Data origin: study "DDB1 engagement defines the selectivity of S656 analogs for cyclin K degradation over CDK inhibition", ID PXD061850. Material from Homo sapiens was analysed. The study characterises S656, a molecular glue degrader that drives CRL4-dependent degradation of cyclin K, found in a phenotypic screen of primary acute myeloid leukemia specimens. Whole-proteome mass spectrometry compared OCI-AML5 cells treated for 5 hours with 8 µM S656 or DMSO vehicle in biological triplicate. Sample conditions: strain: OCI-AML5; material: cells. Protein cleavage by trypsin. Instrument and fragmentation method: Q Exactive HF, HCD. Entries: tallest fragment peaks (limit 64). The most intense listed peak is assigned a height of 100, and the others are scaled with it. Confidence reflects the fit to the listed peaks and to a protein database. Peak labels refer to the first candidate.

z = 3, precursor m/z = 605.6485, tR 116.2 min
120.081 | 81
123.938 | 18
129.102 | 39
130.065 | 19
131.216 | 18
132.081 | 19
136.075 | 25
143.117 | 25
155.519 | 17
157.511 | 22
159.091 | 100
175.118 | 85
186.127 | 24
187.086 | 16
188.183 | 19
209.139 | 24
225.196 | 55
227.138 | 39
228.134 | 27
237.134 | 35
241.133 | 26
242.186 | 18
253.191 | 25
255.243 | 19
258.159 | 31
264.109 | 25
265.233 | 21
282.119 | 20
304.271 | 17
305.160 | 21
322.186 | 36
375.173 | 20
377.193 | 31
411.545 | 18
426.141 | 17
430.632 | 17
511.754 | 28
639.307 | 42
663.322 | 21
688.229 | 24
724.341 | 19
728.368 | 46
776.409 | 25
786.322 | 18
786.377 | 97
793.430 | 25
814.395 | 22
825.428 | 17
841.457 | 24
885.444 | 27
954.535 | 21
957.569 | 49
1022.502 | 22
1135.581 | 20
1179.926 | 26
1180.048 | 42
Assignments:
m/z 120.081: F immonium
m/z 159.091: W immonium
m/z 175.118: y1
m/z 258.159: a2
m/z 264.109: internal GHS-H2O
m/z 282.119: internal GHS
m/z 305.160: y2-NH3
m/z 322.186: y2
m/z 511.754: y8²⁺
m/z 639.307: y5
m/z 728.368: y12-NH3²⁺
m/z 786.377: y6
m/z 793.430: b7
m/z 885.444: y7
m/z 1022.502: y8
m/z 1135.581: y9
Top candidate: WVGHSLLHVFSTEFR
Assignment confidence: 99%
Not ruled out: none in contention
Modified residues: none
Monoisotopic mass: 1813.9264 Da
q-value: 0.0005
Organism: Homo sapiens
Precursor neutral mass: 1813.924 Da
Stretches of unproven order: W1-L6, S11-E13